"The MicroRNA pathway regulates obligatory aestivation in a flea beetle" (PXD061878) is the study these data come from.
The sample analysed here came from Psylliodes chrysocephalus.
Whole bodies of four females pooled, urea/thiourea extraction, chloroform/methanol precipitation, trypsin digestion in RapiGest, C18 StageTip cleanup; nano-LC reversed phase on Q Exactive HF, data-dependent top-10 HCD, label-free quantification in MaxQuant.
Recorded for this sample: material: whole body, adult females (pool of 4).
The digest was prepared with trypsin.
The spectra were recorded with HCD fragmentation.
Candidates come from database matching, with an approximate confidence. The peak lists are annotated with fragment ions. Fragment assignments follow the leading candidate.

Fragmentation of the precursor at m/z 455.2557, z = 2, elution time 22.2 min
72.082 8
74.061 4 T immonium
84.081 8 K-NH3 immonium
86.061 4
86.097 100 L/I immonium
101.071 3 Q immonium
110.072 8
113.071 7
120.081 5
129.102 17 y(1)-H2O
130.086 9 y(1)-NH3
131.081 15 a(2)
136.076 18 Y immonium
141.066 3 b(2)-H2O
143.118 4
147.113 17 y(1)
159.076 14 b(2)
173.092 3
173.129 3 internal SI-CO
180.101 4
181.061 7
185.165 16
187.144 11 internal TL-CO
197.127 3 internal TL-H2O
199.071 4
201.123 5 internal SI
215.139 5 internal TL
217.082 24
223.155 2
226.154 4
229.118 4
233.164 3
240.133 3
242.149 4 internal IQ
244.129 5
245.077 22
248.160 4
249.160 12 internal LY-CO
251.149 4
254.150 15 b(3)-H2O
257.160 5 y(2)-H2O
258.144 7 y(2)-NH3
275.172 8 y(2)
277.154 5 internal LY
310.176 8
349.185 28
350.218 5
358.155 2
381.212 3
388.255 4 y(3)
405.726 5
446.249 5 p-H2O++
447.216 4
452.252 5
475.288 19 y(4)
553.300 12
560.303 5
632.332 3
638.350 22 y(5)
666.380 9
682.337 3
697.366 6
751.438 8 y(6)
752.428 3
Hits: {"GTLYSIQK": "99%"}
Mods: none | Theoretical neutral mass: 908.4967 Da | Intensity explained: 58% | Bond coverage: 6 of 7 | From protein: Regucalcin (PSYICH_LOCUS7004, A0A9P0CTA7) | Location: 138-145 | Species: Psylliodes chrysocephalus